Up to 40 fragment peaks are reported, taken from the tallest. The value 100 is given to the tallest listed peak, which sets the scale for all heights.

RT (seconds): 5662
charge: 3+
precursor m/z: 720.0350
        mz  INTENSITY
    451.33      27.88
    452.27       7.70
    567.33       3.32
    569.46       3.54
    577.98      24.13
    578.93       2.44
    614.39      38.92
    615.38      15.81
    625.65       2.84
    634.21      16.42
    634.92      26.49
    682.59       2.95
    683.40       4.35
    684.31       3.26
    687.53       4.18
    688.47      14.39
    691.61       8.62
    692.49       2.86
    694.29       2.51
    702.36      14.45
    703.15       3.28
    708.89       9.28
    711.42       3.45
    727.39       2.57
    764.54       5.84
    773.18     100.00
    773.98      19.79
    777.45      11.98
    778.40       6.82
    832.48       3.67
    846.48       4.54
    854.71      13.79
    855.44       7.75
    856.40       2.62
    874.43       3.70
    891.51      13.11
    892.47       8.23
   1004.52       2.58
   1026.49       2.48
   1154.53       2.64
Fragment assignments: y1 (451.33), y1 iso1 (452.27), b2 (567.33), b7 2+ (577.98), y2 (614.39), y2 iso1 (615.38), b8 2+ (634.21), b9 2+ (691.61), b3 (727.39), b10 2+ (773.18), y3 (777.45), y3 iso1 (778.40), b11 2+ (854.71), b4 (855.44), b4 iso1 (856.40), y4-NH3 (874.43), y4 (891.51), y4 iso1 (892.47), y5 (1004.52), b6 (1026.49), b7 (1154.53)
Assignment: [TMTpro]-DFC[Carbamidomethyl]QGNQLNYYK[TMTpro]
Match confidence: almost certain
Theoretical neutral mass: 2157.0810 Da
Bond coverage: 9 of 11
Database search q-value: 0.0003
Source protein: Endoribonuclease Dicer (DICER1, Q9UPY3)
Protein's organism: Homo sapiens
Neutral mass: 2157.083 Da

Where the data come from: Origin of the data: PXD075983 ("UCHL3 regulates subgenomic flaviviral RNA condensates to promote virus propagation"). Organism of origin: Homo sapiens. Sample conditions: strain: HEK293; material: streptavidin pulldown of cell lysate; extract: biotinylated proteins (BASU proximity labelling, streptavidin enrichment); mixed conditions: ZIKV sfRNA-BoxB or control RNA motif, Zika virus or mock infection. Enzyme: trypsin. The peptide ions were fragmented by CID; the mass spectrometer was Q Exactive HF. MS2 resolution: low (0.5 m/z tolerance).